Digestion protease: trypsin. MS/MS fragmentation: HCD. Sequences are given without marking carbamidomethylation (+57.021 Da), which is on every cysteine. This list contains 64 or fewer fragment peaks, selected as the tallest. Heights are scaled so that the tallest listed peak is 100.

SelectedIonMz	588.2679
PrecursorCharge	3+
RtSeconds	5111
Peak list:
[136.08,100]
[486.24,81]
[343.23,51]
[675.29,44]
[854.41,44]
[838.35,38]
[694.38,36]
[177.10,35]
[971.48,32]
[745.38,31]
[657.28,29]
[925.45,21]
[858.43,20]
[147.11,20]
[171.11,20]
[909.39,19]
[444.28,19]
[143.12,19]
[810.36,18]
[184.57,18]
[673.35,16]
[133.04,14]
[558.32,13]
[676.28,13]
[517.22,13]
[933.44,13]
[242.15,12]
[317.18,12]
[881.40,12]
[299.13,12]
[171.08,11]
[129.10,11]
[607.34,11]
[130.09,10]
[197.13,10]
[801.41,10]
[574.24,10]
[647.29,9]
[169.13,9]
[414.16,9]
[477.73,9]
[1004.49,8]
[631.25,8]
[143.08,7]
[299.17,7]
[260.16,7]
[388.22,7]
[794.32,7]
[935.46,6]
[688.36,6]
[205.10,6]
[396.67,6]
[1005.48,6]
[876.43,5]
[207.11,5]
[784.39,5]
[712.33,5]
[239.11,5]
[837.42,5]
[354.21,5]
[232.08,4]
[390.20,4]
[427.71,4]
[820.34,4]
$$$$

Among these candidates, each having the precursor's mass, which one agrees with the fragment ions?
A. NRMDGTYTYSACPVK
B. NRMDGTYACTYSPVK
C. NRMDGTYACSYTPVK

C (NRMDGTYACSYTPVK).

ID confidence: 99%
Peak labels: 147.11 y(1), 343.23 y(3), 444.28 y(4), 607.34 y(5), 694.38 y(6), 854.41 y(7), 427.71 y(7)²⁺, 925.45 y(8), 517.22 b(4), 574.24 b(5), 675.29 b(6), 838.35 b(7), 909.39 b(8), 129.10 y(1)-H2O, 130.09 y(1)-NH3, 657.28 b(6)-H2O, 820.34 b(7)-H2O, 647.29 a(6), 810.36 a(7), 881.40 a(8), 169.13 internal-PV-CO, 197.13 internal-PV, 232.08 internal-AC, 133.04 immonium C(cam), 136.08 immonium Y